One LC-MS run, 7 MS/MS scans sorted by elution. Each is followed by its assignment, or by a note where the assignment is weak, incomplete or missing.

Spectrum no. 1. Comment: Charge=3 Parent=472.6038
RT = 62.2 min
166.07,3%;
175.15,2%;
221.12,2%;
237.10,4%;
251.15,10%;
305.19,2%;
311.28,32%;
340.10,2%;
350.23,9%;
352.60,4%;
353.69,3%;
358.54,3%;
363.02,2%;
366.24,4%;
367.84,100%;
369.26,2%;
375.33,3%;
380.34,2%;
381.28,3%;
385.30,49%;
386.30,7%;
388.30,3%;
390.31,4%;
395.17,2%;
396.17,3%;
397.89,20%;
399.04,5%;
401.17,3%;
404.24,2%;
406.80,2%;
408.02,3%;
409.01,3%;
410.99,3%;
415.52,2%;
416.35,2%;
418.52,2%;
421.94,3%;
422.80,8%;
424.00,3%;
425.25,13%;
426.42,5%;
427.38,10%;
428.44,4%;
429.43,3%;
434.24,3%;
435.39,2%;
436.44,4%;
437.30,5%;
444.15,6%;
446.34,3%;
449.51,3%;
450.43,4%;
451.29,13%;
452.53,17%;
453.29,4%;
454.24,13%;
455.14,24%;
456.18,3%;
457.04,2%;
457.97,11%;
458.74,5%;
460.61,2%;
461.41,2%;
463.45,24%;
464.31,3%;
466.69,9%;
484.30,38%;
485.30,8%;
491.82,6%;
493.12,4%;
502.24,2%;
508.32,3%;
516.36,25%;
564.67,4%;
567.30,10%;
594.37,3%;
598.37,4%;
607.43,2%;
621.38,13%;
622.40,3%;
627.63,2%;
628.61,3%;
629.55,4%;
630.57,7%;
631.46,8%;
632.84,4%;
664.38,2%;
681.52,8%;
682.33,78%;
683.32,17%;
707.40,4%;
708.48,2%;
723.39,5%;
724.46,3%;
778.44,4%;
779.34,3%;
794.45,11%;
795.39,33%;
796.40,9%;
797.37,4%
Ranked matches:
* [TMTpro]-FTQNLSVFR: 45%
* [TMTpro]-SSDNSGLK[TMTpro]: 5%
The evidence is split between these peptides.
Peak annotations, assuming the first: 175.15 y1 | 508.32 y4 | 311.28 y5^2+ | 681.52 b3 | 795.39 b4 | 455.14 b5^2+ | 621.38 y5 or b8^2+ | 466.69 precursor-H2O^3+ | 796.40 b4 13C

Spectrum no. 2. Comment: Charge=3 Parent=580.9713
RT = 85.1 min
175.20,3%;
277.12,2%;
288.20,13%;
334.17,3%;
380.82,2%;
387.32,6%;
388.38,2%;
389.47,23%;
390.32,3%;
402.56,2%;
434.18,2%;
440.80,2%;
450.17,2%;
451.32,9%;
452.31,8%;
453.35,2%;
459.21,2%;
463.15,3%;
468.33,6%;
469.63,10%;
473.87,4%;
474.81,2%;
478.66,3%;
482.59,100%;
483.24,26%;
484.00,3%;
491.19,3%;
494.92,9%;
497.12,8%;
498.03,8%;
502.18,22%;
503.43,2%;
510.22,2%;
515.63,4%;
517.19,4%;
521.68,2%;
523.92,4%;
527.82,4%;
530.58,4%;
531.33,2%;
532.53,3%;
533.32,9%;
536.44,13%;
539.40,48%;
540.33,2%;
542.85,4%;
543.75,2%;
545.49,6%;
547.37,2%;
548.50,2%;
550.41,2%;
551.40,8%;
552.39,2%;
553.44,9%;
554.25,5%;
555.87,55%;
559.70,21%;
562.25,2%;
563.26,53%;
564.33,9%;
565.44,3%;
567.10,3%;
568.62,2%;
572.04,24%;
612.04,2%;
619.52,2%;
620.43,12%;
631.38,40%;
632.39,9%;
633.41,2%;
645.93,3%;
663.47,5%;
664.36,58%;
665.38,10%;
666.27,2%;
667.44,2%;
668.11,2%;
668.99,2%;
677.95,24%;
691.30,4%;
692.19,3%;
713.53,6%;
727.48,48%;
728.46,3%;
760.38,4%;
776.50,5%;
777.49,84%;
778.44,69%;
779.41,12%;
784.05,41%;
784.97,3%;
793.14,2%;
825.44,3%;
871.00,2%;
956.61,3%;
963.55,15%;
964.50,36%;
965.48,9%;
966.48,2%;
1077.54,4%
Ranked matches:
* [TMTpro]-DLMLWM[Oxidation]EDVIR: 99%
Chemical formula: C71[13C]7H126N16[15N]2O22S2; Theoretical neutral mass: 1739.8911 Da; Precursor mass error: +0.6 ppm; Residues the ladder does not order: D1-L2
Peak annotations: 175.20 y1 | 288.20 y2 | 387.32 y3 | 502.18 y4 | 631.38 y5 | 964.50 y7 | 1077.54 y8 | 539.40 y8^2+ | 533.32 b2 | 664.36 b3 | 777.49 b4 | 963.55 b5 | 555.87 b6^2+ | 620.43 b7^2+ | 677.95 b8^2+ | 727.48 b9^2+ | 784.05 b10^2+ | 389.47 b4^2+ or y6^2+ | 482.59 b5^2+ or y7^2+ | 632.39 y5 13C | 665.38 b3 13C | 965.48 y7 13C

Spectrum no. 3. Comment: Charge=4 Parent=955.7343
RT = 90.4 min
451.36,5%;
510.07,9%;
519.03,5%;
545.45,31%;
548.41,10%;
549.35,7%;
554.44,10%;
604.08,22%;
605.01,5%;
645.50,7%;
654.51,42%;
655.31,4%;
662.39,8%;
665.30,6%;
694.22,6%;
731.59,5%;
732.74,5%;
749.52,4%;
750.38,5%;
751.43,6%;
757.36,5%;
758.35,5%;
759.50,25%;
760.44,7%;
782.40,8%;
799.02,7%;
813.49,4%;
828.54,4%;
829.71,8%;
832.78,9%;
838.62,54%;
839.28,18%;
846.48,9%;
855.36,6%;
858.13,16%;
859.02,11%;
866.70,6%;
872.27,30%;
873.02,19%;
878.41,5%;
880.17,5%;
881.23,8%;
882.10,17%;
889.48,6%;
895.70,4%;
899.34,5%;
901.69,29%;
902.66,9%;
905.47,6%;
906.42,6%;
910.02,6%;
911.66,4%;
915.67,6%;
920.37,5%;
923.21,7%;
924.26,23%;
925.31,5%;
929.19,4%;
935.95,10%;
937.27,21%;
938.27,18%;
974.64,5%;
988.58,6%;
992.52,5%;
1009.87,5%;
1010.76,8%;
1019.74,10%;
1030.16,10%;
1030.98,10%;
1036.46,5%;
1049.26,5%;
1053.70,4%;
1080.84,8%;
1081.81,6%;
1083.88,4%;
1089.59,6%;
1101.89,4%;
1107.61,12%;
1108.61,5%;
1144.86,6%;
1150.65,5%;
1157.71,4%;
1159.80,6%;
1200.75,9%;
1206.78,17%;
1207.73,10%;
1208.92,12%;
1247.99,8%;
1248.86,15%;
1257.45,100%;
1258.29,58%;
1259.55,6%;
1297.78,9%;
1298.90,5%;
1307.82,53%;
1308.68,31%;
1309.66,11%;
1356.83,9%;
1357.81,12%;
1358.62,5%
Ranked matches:
* [TMTpro]-QTQSWTAVTPQQTWASPAEVVDLTLDEDSRR: 90%
Chemical formula: C159[13C]7H260N44[15N]2O57; Theoretical neutral mass: 3818.9036 Da; Precursor mass error: +1.2 ppm; Residues the ladder does not order: Q1-S4, W5-A7, P17-R31
Peak annotations: 858.13 y15^2+ | 901.69 y16^2+ | 937.27 y17^2+ | 1030.16 y18^2+ | 1080.84 y19^2+ | 1144.86 y20^2+ | 1208.92 y21^2+ | 1257.45 y22^2+ | 838.62 y22^3+ | 872.27 y23^3+ | 749.52 b4 | 1107.61 b7 | 1206.78 b8 | 604.08 b8^2+ | 654.51 b9^2+ | 759.50 y6-H2O | 662.39 y5 or b3 | 1307.82 b9 or y23^2+ | 1108.61 b7 13C | 1207.73 b8 13C

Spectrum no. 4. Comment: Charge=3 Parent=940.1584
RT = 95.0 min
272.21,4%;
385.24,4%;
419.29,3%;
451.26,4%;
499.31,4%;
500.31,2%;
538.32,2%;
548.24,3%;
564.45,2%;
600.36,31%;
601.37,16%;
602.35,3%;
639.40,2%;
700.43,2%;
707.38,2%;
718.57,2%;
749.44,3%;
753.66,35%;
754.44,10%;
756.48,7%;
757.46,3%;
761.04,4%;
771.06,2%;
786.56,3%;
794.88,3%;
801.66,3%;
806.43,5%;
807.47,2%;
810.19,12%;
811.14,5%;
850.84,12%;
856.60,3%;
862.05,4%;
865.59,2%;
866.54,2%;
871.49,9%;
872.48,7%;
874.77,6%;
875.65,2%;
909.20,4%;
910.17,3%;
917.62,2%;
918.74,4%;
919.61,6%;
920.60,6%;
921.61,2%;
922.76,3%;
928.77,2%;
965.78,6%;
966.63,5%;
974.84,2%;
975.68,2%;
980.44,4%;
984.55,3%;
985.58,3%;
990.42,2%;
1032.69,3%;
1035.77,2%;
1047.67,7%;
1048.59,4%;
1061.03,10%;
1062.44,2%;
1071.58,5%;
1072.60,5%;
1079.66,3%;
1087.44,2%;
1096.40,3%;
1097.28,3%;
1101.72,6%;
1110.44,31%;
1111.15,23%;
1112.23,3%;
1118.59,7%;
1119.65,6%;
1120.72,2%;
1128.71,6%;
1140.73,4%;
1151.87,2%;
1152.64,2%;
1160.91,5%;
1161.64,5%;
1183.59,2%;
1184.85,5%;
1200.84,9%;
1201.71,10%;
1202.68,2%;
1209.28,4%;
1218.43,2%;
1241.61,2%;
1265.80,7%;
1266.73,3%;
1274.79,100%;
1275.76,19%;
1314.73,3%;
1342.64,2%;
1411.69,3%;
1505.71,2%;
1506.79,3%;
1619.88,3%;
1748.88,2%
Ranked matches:
* [TMTpro]-C[Carbamidomethyl]LEVLQASDNAIESLDGVTNLPR: 99%
Chemical formula: C113[13C]7H201N31[15N]2O42S; Theoretical neutral mass: 2817.4503 Da; Precursor mass error: +1.1 ppm; Residues the ladder does not order: C1-E3, S8-A11, G17-V18, P22-R23
Peak annotations: 272.21 y2 | 385.24 y3 | 499.31 y4 | 600.36 y5 | 756.48 y7 | 871.49 y8 | 984.55 y9 | 1071.58 y10 | 1200.84 y11 | 850.84 y16^2+ | 707.38 b3 | 806.43 b4 | 919.61 b5 | 1047.67 b6 | 1118.59 b7 | 1505.71 b11 | 753.66 b11^2+ | 810.19 b12^2+ | 1110.44 b18^2+ | 601.37 y5 13C | 757.46 y7 13C | 872.48 y8 13C | 1048.59 b6 13C | 1119.65 b7 13C

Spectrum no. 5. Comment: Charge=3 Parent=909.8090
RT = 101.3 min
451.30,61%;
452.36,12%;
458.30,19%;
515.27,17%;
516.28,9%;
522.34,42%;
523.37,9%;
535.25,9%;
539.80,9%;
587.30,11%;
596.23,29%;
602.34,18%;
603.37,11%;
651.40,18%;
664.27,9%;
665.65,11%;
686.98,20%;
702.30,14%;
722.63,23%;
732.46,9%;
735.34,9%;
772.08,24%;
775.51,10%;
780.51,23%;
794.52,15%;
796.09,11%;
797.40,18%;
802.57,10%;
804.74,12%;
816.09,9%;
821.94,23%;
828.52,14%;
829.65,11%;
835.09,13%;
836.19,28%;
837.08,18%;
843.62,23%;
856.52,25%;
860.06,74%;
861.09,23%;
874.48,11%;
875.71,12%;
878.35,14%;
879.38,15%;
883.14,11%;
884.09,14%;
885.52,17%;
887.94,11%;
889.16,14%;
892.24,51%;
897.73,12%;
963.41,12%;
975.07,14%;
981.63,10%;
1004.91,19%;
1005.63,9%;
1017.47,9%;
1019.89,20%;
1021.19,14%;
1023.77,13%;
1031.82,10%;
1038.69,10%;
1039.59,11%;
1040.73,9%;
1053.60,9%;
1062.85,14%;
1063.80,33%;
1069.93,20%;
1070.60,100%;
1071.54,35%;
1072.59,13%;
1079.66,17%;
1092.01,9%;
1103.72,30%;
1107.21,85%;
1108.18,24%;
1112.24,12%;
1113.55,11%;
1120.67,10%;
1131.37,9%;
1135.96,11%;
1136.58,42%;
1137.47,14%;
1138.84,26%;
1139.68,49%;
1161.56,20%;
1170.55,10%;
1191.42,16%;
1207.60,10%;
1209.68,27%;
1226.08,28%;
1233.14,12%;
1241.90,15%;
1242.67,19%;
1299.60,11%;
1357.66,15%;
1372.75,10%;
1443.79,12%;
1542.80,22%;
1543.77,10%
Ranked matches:
* [TMTpro]-M[Oxidation]VNELYPYIVEFEEEAK[TMTpro]: 99%
Chemical formula: C113[13C]14H193N21[15N]4O38S; Theoretical neutral mass: 2726.4010 Da; Precursor mass error: +1.5 ppm; Residues the ladder does not order: M1-Y6, P7-I9, E11-E13
Peak annotations: 451.30 y1 | 522.34 y2 | 651.40 y3 | 780.51 y4 | 1070.60 b6 | 1443.79 b9 | 722.63 b9^2+ | 1542.80 b10 | 1103.72 b15^2+ | 772.08 b10^2+ or y10-H2O^2+ | 1138.84 y16^2+ or b16^2+ | 452.36 y1 13C | 523.37 y2 13C | 1071.54 b6 13C | 1543.77 b10 13C

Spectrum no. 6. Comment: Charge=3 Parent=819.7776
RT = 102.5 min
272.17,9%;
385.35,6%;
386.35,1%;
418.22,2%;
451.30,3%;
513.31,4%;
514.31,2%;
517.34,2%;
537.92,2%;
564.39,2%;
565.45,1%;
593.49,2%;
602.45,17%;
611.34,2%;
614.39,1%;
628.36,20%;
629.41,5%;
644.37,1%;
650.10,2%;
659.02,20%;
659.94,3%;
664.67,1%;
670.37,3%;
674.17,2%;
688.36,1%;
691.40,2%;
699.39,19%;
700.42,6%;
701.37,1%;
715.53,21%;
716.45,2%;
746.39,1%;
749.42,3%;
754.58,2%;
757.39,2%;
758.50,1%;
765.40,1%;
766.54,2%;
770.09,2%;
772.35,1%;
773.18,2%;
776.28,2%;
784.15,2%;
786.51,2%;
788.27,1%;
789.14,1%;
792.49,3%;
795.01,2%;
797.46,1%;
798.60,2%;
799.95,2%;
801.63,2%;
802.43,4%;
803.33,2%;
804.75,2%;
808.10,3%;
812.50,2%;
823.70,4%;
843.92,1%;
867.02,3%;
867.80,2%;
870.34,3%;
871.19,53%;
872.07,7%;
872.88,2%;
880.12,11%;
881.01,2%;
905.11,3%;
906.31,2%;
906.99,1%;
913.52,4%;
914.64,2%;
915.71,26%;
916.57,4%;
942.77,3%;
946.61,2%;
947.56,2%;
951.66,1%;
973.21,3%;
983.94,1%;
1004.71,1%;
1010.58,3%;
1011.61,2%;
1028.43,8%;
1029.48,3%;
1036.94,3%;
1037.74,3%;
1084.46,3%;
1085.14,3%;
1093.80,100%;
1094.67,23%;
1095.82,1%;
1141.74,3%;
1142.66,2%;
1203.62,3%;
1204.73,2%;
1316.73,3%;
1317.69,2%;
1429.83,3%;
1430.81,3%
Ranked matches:
* [TMTpro]-LVGDQEQELLDTLADQLPR: 90%
Chemical formula: C100[13C]7H178N26[15N]2O37; Theoretical neutral mass: 2456.3083 Da; Precursor mass error: +1.1 ppm; Residues the ladder does not order: L1-V2, G3-E6, Q7-E8, P18-R19
Peak annotations: 272.17 y2 | 385.35 y3 | 513.31 y4 | 628.36 y5 | 699.39 y6 | 812.50 y7 | 913.52 y8 | 1141.74 y10 | 517.34 b2 | 946.61 b6 | 1203.62 b8 | 602.45 b8^2+ | 1316.73 b9 | 659.02 b9^2+ | 1429.83 b10 | 715.53 b10^2+ | 880.12 b13^2+ | 915.71 b14^2+ | 973.21 b15^2+ | 1093.80 b17^2+ | 1010.58 y9-H2O | 871.19 b13-H2O^2+ | 1028.43 y9 or b16-H2O^2+ | 386.35 y3 13C | 514.31 y4 13C | 629.41 y5 13C | 700.42 y6 13C | 914.64 y8 13C | 947.56 b6 13C | 1011.61 y9-H2O 13C | 1142.66 y10 13C | 1204.73 b8 13C | 1317.69 b9 13C | 1430.81 b10 13C

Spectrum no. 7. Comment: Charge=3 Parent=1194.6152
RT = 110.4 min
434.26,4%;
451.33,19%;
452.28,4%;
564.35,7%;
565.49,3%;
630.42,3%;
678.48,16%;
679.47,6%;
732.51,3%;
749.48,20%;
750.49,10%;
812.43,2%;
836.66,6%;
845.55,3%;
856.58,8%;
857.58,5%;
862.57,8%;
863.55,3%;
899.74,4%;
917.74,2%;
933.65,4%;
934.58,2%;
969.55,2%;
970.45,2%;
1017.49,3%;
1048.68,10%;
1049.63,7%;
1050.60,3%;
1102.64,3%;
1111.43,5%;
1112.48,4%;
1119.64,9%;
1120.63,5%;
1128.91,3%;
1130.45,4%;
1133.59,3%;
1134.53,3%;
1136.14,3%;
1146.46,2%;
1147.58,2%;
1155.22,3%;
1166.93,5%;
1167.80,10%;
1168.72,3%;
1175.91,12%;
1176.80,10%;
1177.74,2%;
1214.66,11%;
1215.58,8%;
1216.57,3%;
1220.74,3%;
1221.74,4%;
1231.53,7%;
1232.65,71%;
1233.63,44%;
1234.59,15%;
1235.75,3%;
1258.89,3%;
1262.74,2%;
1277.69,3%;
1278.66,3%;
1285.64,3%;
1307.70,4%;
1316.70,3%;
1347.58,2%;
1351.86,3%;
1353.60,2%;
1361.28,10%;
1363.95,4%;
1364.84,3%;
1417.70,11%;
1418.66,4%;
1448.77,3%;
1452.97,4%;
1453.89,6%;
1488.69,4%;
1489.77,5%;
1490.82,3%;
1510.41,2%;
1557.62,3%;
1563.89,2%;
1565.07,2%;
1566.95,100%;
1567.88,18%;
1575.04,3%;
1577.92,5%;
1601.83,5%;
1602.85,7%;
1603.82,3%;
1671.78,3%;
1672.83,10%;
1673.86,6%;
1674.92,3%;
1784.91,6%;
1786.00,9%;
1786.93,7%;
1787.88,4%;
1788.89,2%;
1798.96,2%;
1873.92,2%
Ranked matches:
* [TMTpro]-EPVGDDESVPENVLSFDDLTADALANLK[TMTpro]: 99%
Chemical formula: C144[13C]14H251N33[15N]4O56; Theoretical neutral mass: 3580.8281 Da; Precursor mass error: -1.2 ppm; Residues the ladder does not order: E1-V3, G4-S8, P10-V13, S15-F16, D17-L19
Peak annotations: 451.33 y1 | 564.35 y2 | 678.48 y3 | 749.48 y4 | 862.57 y5 | 933.65 y6 | 1048.68 y7 | 1119.64 y8 | 1220.74 y9 | 1563.89 y12 | 1175.91 y19^2+ | 630.42 b3 | 1133.59 b8 | 1232.65 b9 | 1671.78 b13 | 1784.91 b14 | 732.51 y4-NH3 | 845.55 y5-NH3 | 1102.64 y8-NH3 | 1214.66 b9-H2O | 452.28 y1 13C | 565.49 y2 13C | 679.47 y3 13C | 750.49 y4 13C | 863.55 y5 13C | 934.58 y6 13C | 1049.63 y7 13C | 1120.63 y8 13C | 1134.53 b8 13C | 1215.58 b9-H2O 13C | 1233.63 b9 13C | 1565.07 y12 13C

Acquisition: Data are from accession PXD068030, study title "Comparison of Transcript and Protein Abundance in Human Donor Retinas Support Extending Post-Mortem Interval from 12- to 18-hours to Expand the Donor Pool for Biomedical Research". The sample was sourced from Homo sapiens. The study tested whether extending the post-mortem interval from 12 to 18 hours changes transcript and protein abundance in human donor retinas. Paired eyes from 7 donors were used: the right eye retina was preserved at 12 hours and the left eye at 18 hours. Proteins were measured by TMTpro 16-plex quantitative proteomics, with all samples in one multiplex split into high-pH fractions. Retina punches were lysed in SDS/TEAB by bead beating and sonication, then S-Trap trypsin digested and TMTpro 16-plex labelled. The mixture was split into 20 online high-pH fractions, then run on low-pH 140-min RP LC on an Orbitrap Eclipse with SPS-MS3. Proteins were subjected to digestion with trypsin. The fragmentation method was CID, and the measurements were made on Orbitrap Eclipse. Fragment m/z values are accurate only to about 0.5.